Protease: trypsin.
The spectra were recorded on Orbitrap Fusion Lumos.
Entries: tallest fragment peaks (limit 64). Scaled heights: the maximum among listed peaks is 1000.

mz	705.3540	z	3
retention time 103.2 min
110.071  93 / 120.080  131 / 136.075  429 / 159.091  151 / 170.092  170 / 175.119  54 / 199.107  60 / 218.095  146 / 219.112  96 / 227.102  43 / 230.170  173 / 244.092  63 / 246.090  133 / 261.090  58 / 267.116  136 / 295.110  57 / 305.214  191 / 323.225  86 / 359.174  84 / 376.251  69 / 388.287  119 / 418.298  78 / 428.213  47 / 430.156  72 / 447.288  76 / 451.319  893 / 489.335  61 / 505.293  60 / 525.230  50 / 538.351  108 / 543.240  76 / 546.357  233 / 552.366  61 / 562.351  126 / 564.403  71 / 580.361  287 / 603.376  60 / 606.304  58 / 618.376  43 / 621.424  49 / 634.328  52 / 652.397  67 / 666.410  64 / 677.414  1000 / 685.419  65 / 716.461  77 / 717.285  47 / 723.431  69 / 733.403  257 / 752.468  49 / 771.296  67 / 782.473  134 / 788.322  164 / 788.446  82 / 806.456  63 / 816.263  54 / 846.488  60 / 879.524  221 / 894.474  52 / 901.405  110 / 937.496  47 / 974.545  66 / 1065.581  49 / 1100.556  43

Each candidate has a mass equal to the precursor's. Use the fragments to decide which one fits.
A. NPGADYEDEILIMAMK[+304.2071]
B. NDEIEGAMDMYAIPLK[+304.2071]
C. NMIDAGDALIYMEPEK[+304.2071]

C, which is NMIDAGDALIYMEPEK[+304.2071].

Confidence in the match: 0.99
Peak labels:
- 451.32: y1
- 580.36: y2
- 677.41: y3
- 806.46: y4
- 937.50: y5
- 1100.56: y6
- 246.09: b2
- 359.17: b3
- 717.29: b7
- 788.32: b8
- 901.41: b9
- 562.35: y2-H2O
- 788.45: y4-H2O
- 771.30: b8-NH3
- 218.10: a2
- 199.11: int(EP-CO)
- 227.10: int(EP)
- 244.09: int(DAG)
- 261.09: int(ME)
- 267.12: int(YM-CO)
- 295.11: int(YM)
- 136.08: immonium Y
- 305.21: intact tag